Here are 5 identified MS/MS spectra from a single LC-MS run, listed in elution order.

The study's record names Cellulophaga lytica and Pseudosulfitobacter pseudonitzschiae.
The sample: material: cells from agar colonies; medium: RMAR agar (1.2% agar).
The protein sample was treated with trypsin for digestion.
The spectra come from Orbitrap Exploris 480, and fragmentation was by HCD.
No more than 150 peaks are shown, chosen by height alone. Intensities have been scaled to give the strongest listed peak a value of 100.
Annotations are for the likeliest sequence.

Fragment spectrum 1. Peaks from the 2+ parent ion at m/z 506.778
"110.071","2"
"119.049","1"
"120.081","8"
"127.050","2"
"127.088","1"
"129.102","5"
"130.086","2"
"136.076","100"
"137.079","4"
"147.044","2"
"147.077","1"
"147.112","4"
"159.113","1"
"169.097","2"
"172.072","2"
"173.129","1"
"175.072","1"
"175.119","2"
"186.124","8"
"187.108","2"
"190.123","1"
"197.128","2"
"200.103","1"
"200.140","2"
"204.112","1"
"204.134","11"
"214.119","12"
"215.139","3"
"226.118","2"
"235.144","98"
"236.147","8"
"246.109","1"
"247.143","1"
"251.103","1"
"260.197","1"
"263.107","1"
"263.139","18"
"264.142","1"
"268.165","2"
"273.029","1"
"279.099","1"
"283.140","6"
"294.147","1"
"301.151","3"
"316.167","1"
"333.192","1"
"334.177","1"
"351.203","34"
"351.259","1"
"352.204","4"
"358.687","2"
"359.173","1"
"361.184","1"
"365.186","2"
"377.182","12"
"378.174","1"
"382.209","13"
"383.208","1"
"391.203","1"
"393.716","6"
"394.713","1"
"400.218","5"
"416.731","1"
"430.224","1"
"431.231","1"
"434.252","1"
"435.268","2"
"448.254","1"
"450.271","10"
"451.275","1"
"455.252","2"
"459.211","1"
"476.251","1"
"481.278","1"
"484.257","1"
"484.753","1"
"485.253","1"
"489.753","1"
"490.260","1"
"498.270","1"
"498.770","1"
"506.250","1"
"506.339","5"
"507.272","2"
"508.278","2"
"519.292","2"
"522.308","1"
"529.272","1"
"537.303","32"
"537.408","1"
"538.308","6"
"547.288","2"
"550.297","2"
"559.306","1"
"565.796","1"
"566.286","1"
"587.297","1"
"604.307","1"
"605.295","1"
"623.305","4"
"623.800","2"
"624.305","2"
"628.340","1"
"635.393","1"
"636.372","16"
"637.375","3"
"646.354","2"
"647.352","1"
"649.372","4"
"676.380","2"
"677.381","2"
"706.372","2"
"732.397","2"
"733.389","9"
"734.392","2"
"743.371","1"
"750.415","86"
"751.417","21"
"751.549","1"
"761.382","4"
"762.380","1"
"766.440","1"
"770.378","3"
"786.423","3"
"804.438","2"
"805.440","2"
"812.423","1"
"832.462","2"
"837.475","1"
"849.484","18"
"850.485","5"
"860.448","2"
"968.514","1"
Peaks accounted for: 120.08 [imm F]; 129.10 [y1-H2O+]; 130.09 [y1-NH3+]; 136.08 [imm Y]; 137.08 [imm Y 13C]; 147.11 [y1+]; 186.12 [y2-H2O+]; 187.11 [y2-NH3+]; 204.13 [y2+]; 214.12 [VN internal]; 235.14 [a2+]; 236.15 [a2+ 13C]; 247.14 [VF internal]; 263.14 [b2+]; 264.14 [b2+ 13C]; 283.14 [NVS-H2O internal]; 301.15 [NVS internal]; 333.19 [y3-H2O+]; 334.18 [y3-NH3+]; 351.20 [y3+]; 352.20 [y3+ 13C]; 359.17 [b3-H2O+]; 377.18 [b3+]; 400.22 [VNVS internal]; 416.73 [y8-NH3++]; 448.25 [a4+]; 450.27 [y4+]; 451.28 [y4+ 13C]; 476.25 [b4+]; 519.29 [y5-H2O+]; 537.30 [y5+]; 538.31 [y5+ 13C]; 636.37 [y6+]; 637.38 [y6+ 13C]; 733.39 [y7-NH3+]; 734.39 [y7-NH3+ 13C]; 750.42 [y7+]; 751.42 [y7+ 13C]; 832.46 [y8-NH3+]; 849.48 [y8+]; 850.49 [y8+ 13C]
Top candidate: YVNVSVFGK
Match probability: 0.99
Runners-up: none

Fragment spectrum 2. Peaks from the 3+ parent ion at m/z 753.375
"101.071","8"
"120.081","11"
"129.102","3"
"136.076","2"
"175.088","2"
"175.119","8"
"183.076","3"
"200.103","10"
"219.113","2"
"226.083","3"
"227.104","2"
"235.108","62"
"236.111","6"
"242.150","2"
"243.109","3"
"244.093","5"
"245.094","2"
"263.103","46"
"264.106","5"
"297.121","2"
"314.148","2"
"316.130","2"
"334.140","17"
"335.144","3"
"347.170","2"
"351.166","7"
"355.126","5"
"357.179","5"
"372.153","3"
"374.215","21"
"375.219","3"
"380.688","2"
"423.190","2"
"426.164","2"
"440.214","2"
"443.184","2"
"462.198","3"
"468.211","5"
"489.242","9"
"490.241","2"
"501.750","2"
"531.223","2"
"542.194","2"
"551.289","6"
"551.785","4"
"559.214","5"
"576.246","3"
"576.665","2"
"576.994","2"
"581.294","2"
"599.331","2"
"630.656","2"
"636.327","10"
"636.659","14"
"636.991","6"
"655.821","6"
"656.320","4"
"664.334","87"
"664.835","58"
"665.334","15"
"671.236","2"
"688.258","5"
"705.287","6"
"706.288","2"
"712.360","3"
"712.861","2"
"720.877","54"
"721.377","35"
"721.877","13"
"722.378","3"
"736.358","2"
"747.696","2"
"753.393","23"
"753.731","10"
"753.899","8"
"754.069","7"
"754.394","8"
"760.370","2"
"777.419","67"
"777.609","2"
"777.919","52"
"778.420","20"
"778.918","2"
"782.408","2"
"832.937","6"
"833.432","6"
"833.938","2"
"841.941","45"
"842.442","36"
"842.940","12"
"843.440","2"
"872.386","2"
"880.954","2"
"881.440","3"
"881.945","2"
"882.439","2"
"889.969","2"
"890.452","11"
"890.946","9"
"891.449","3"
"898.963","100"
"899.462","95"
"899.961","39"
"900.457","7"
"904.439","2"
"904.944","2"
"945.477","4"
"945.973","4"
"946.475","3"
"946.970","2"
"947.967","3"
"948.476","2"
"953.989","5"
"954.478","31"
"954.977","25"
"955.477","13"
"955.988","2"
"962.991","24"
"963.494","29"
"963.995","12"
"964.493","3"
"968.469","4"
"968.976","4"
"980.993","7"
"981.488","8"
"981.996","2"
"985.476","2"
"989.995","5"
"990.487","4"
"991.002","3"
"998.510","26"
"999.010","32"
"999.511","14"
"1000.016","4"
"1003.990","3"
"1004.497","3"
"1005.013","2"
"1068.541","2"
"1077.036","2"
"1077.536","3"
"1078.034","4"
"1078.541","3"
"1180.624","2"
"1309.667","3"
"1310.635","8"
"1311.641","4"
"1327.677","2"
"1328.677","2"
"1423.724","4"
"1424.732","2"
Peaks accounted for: 101.07 [imm Q]; 120.08 [imm F]; 175.12 [y1+]; 200.10 [AQ internal]; 219.11 [FA internal]; 226.08 [NE-H2O internal]; 227.10 [PE internal]; 235.11 [a2+]; 236.11 [a2+ 13C]; 243.11 [QN internal]; 244.09 [NE internal]; 245.09 [NE internal 13C]; 263.10 [b2+]; 264.11 [b2+ 13C]; 314.15 [AQN internal]; 316.13 [b3-H2O+]; 334.14 [b3+]; 335.14 [b3+ 13C]; 347.17 [FAQ internal]; 357.18 [NEL internal]; 372.15 [QNE internal]; 374.22 [y3+]; 375.22 [y3+ 13C]; 380.69 [y6++]; 462.20 [b4+]; 489.24 [y4+]; 490.24 [y4+ 13C]; 501.75 [y8++]; 551.29 [y9++]; 559.21 [b5-NH3+]; 576.25 [b5+]; 655.82 [y11-NH3++]; 656.32 [y11-NH3++ 13C]; 664.33 [y11++]; 664.84 [y11++ 13C]; 665.33 [y11++ 13C2]; 688.26 [b6-NH3+]; 705.29 [b6+]; 706.29 [b6+ 13C]; 712.36 [y12-NH3++]; 712.86 [y12-NH3++ 13C]; 720.88 [y12++]; 721.38 [y12++ 13C]; 721.88 [y12++ 13C2]; 722.38 [y12++ 13C3]; 747.70 [parent-NH3+++]; 760.37 [y6+]; 777.42 [y13++]; 777.92 [y13++ 13C]; 778.42 [y13++ 13C2]; 778.92 [y13++ 13C3]; 832.94 [y14-H2O++]; 833.43 [y14-H2O++ 13C]; 833.94 [y14-H2O++ 13C2]; 841.94 [y14++]; 842.44 [y14++ 13C]; 842.94 [y14++ 13C2]; 843.44 [y14++ 13C3]; 872.39 [y7-NH3+]; 890.45 [y15-NH3++]; 890.95 [y15-NH3++ 13C]; 891.45 [y15-NH3++ 13C2]; 898.96 [y15++]; 899.46 [y15++ 13C]; 899.96 [y15++ 13C2]; 900.46 [y15++ 13C3]; 953.99 [y16-H2O++]; 954.48 [y16-NH3++]; 954.98 [y16-NH3++ 13C]; 955.48 [y16-NH3++ 13C2]; 962.99 [y16++]; 963.49 [y16++ 13C]; 964.00 [y16++ 13C2]; 964.49 [y16++ 13C3]; 985.48 [y8-NH3+]; 990.00 [y17-NH3++]; 998.51 [y17++]; 999.01 [y17++ 13C]; 999.51 [y17++ 13C2]; 1000.02 [y17++ 13C3]; 1310.64 [y11-NH3+]; 1311.64 [y11-NH3+ 13C]; 1423.72 [y12-NH3+]; 1424.73 [y12-NH3+ 13C]
Top candidate: DFAQNELLPEVIERDDAQR
Match probability: 0.99
Runners-up: none

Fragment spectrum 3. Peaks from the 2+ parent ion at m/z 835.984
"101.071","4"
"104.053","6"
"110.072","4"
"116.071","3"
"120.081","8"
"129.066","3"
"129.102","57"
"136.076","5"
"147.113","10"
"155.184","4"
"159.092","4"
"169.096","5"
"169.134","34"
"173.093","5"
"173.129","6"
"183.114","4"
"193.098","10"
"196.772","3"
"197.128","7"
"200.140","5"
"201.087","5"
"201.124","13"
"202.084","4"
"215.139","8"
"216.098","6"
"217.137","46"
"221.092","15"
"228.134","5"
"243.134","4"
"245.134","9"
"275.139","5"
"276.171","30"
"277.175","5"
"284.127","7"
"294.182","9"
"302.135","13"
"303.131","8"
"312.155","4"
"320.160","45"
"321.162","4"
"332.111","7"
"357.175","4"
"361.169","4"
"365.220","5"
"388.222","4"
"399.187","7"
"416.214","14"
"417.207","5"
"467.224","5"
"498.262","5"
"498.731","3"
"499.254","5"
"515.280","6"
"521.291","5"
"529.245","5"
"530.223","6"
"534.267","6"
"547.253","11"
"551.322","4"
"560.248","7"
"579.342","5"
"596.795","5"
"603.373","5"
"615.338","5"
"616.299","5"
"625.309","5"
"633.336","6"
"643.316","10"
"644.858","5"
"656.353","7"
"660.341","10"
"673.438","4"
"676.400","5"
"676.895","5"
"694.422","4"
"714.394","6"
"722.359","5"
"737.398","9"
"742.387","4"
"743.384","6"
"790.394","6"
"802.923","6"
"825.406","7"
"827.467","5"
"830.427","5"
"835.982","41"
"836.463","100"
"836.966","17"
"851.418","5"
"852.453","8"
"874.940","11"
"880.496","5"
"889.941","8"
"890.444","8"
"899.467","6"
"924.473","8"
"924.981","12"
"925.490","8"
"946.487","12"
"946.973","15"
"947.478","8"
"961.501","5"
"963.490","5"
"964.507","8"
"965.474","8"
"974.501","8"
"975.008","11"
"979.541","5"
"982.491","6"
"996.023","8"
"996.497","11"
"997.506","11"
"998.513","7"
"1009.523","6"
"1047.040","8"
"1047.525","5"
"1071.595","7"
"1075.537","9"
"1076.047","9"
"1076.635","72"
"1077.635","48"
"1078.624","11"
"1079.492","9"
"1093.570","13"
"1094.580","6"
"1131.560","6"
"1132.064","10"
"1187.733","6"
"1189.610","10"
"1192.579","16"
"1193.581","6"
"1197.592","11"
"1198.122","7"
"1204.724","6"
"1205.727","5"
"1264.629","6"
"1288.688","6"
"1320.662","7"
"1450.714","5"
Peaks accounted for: 120.08 [imm F]; 129.10 [y1-H2O+]; 136.08 [imm Y]; 147.11 [y1+]; 193.10 [a2+]; 221.09 [b2+]; 276.17 [y2-H2O+]; 277.18 [y2-H2O+ 13C]; 294.18 [y2+]; 320.16 [b3+]; 321.16 [b3+ 13C]; 365.22 [y3+]; 467.22 [b4+]; 579.34 [y5+]; 644.86 [b12-H2O++]; 676.40 [y12++]; 827.47 [parent-NH3++]; 835.98 [parent++]; 880.50 [y8+]; 961.50 [b9-H2O+]; 979.54 [b9+]; 1076.64 [y10+]; 1077.64 [y10+ 13C]; 1204.72 [y11+]; 1205.73 [y11+ 13C]
Top candidate: GYVFKPVTSILTAFK
Match probability: 0.99
Runners-up: none

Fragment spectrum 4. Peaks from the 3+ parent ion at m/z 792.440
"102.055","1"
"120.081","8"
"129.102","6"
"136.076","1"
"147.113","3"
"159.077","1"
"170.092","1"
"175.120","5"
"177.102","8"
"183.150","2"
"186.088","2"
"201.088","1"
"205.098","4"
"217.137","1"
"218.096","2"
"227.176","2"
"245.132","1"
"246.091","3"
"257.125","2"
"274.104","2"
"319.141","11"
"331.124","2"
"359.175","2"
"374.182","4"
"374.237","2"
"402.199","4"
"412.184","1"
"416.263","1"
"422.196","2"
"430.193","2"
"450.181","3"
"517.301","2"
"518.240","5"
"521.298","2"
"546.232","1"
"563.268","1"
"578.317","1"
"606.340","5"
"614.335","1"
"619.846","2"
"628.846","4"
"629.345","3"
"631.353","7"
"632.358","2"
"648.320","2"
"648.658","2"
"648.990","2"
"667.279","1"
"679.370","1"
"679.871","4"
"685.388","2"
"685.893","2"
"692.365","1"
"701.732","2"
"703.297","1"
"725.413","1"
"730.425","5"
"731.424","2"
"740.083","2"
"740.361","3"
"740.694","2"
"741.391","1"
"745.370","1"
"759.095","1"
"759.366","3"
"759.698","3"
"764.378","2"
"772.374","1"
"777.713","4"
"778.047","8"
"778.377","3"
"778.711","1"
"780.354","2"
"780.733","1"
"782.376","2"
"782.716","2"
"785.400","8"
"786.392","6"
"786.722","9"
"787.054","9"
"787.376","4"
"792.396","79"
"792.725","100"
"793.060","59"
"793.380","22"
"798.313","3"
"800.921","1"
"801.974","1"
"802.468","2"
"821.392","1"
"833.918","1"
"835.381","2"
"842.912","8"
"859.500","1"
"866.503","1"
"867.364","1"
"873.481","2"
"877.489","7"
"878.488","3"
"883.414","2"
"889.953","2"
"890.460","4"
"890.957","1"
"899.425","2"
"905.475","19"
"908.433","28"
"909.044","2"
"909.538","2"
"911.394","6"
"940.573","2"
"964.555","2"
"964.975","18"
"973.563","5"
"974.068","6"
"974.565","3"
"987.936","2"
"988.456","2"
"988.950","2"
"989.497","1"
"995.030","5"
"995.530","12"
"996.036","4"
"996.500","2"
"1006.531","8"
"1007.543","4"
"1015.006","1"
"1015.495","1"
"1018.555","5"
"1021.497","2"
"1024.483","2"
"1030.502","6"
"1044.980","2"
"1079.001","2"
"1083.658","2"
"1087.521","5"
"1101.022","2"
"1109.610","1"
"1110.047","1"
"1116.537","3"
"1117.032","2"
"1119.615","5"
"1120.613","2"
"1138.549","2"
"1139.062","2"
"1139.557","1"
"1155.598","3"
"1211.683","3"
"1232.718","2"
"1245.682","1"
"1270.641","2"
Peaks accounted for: 102.06 [imm E]; 120.08 [imm F]; 159.08 [b2+]; 175.12 [y1+]; 274.10 [b3+]; 331.12 [b4+]; 402.20 [a5+]; 412.18 [b5-H2O+]; 416.26 [y4+]; 430.19 [b5+]; 614.34 [y6-NH3+]; 619.85 [b12-H2O++]; 628.85 [b12++]; 629.35 [b12++ 13C]; 631.35 [y6+]; 632.36 [y6+ 13C]; 685.39 [b13++]; 685.89 [b13++ 13C]; 730.43 [y7+]; 731.42 [y7+ 13C]; 741.39 [b14-NH3++]; 801.97 [y14++]; 877.49 [y8+]; 878.49 [y8+ 13C]; 909.04 [y16++]; 909.54 [y16++ 13C]; 964.56 [y17-H2O++]; 973.56 [y17++]; 974.07 [y17++ 13C]; 974.57 [y17++ 13C2]; 989.50 [y9-NH3+]; 1006.53 [y9+]; 1007.54 [y9+ 13C]; 1119.62 [y10+]; 1120.61 [y10+ 13C]; 1232.72 [y11+]
Top candidate: TGDGVETLKNKLLEFVNTGALR
Match probability: 0.99
Runners-up: none
Probable co-eluting peptide: GFNMIMDGELDHLPESAFNLK [z=3] - 147.11 [y1+]; 205.10 [b2+]; 319.14 [b3+]; 374.24 [y3+]; 450.18 [b4+]; 563.27 [b5+]; 905.48 [y8+]; 1018.56 [y9+]; 1270.64 [y11+]

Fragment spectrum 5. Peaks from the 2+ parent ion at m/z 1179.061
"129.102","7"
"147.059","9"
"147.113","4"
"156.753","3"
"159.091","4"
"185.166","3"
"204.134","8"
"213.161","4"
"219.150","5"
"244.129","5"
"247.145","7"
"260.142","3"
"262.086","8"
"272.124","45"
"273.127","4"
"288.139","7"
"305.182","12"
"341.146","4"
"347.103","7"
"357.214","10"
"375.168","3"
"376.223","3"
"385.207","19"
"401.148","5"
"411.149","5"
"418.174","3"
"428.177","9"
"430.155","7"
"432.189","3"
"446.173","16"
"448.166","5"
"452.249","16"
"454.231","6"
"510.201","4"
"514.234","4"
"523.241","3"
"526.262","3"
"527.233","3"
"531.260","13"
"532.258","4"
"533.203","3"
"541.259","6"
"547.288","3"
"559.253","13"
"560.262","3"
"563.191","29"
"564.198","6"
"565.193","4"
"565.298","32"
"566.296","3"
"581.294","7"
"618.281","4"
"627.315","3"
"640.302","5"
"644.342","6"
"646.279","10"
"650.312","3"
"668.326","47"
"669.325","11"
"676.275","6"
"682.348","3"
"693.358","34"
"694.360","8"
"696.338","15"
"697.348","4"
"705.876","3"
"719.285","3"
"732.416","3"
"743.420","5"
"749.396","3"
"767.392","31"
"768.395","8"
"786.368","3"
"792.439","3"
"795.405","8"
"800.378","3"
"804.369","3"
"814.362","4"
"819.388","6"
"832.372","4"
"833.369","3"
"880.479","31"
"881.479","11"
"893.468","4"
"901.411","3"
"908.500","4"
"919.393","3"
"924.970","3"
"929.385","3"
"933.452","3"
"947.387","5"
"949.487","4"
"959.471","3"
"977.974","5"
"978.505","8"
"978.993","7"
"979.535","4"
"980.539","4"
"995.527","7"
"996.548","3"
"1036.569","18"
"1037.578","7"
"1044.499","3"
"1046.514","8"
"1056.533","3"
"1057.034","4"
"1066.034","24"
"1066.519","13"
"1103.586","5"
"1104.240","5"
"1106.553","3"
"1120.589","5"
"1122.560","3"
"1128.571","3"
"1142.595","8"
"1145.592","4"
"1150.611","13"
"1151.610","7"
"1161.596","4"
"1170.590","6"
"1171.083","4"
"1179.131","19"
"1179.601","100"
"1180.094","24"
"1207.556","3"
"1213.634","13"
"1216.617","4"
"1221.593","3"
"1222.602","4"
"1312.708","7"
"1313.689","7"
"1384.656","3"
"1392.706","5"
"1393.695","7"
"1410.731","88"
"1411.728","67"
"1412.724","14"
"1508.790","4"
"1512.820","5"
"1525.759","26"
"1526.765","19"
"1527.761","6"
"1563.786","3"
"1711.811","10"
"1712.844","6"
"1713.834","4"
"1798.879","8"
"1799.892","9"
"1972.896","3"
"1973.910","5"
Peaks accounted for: 129.10 [y1-H2O+]; 147.11 [y1+]; 159.09 [imm W]; 185.17 [VI-CO internal]; 204.13 [y2+]; 213.16 [VI internal]; 244.13 [a3+]; 260.14 [IC[+71.0371]-CO internal]; 262.09 [C[+71.0371]S internal]; 272.12 [b3+]; 273.13 [b3+ 13C]; 288.14 [IC[+71.0371] internal]; 305.18 [y3+]; 357.21 [a4+]; 375.17 [IC[+71.0371]S internal]; 385.21 [b4+]; 430.16 [C[+71.0371]SW-H2O internal]; 432.19 [PYNG internal]; 448.17 [C[+71.0371]SW internal]; 452.25 [y4+]; 531.26 [a5+]; 559.25 [b5+]; 560.26 [b5+ 13C]; 563.19 [C[+71.0371]SWD internal]; 564.20 [C[+71.0371]SWD internal 13C]; 581.29 [y5+]; 644.34 [PYNGVI internal]; 646.28 [b6+]; 650.31 [y6-H2O+]; 668.33 [y6+]; 669.33 [y6+ 13C]; 705.88 [y13++]; 749.40 [y7-H2O+]; 767.39 [y7+]; 768.40 [y7+ 13C]; 804.37 [a7+]; 814.36 [b7-H2O+]; 832.37 [b7+]; 833.37 [b7+ 13C]; 880.48 [y8+]; 881.48 [y8+ 13C]; 919.39 [a8+]; 929.39 [b8-H2O+]; 947.39 [b8+]; 979.54 [y9+]; 980.54 [y9+ 13C]; 1036.57 [y10+]; 1037.58 [y10+ 13C]; 1150.61 [y11+]; 1151.61 [y11+ 13C]; 1313.69 [y12+]; 1392.71 [y13-H2O+]; 1393.70 [y13-NH3+]; 1410.73 [y13+]; 1411.73 [y13+ 13C]; 1412.72 [y13+ 13C2]; 1525.76 [y14+]; 1526.77 [y14+ 13C]; 1527.76 [y14+ 13C2]; 1711.81 [y15+]; 1798.88 [y16+]; 1799.89 [y16+ 13C]; 1972.90 [y17+]; 1973.91 [y17+ 13C]
Top candidate: GDVIC[+71.0371]SWDPYNGVIVSEFTGK
Match probability: 0.90
Runners-up: none